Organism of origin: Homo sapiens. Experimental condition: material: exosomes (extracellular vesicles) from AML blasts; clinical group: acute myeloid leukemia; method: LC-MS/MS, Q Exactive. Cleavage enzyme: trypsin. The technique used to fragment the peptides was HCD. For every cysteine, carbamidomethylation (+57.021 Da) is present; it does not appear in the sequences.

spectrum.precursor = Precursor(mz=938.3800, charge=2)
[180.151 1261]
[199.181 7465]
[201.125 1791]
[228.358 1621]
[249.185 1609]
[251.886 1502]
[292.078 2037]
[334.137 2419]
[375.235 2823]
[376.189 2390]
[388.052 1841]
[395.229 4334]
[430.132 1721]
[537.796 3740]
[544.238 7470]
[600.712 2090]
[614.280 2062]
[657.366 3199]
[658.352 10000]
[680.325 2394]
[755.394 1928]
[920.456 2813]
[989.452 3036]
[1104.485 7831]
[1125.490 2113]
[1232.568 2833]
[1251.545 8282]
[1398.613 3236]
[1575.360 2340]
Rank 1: GEMCFFDSEDPAN(+0.98)SLR - good
PTMs: deamidation on N13 | Chemical formula: C78H114N20O30S2 | Theoretical neutral mass: 1874.7451 Da | Bond coverage: 6 of 15 | Taxon: Homo sapiens | Observed mass: 1874.745 Da
Fragment matches: 658.352 is y(6), 1251.545 is y(11), 1104.485 is y(10), 1398.613 is y(12), 989.452 is y(9), 375.235 is y(3), 292.078 is internal MC, 201.125 is internal SL